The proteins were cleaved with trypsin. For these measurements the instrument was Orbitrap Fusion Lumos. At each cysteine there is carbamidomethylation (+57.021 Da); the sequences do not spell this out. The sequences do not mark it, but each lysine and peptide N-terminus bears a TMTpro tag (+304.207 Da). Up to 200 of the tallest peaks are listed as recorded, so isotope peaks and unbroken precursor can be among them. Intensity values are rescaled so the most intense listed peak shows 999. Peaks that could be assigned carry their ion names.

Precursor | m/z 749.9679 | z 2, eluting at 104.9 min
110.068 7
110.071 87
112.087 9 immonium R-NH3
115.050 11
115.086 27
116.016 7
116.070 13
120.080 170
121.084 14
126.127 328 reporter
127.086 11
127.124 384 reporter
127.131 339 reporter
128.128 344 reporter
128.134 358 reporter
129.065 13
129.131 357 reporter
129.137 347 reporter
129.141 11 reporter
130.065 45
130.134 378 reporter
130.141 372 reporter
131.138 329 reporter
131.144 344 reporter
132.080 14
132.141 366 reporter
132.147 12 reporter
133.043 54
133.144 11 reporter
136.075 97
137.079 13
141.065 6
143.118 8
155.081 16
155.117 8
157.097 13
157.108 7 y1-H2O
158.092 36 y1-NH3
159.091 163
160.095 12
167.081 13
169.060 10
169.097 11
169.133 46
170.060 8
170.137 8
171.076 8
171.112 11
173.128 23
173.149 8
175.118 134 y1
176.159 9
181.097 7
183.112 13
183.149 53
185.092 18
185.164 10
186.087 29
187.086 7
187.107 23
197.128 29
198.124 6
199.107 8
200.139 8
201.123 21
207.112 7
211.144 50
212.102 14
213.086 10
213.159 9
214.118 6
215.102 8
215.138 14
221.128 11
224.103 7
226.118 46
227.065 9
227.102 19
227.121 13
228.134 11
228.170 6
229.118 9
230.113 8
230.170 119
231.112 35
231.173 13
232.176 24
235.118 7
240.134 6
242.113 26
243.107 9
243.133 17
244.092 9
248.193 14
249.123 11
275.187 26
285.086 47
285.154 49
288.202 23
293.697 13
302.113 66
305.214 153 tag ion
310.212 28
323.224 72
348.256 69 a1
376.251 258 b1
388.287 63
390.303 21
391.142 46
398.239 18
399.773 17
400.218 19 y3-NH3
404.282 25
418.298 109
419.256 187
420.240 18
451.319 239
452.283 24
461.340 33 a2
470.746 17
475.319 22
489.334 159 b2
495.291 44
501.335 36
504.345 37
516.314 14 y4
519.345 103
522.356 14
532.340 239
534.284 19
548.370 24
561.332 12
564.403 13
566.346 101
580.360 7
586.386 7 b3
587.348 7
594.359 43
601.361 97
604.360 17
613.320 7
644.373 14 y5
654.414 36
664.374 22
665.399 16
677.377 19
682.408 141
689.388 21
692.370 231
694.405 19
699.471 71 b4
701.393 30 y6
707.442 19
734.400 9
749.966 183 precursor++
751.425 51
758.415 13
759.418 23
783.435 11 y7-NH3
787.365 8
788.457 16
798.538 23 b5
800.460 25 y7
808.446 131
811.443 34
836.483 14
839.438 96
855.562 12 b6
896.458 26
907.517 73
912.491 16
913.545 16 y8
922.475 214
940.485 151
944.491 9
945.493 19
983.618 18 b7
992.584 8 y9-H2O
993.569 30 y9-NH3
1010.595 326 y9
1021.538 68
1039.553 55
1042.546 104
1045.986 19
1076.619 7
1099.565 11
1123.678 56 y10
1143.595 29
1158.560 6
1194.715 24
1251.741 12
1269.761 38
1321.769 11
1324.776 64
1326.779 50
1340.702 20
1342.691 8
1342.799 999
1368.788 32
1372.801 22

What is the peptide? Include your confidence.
{"AIPIVGQVLER": 0.99}
Probable second peptide in the scan: LTYPQPVTPWNVQELR [z=3] - y2 (288.202) | b2 (519.345) | b3 (682.408) | y6 (758.415) | b5 (907.517) | y7 (944.491)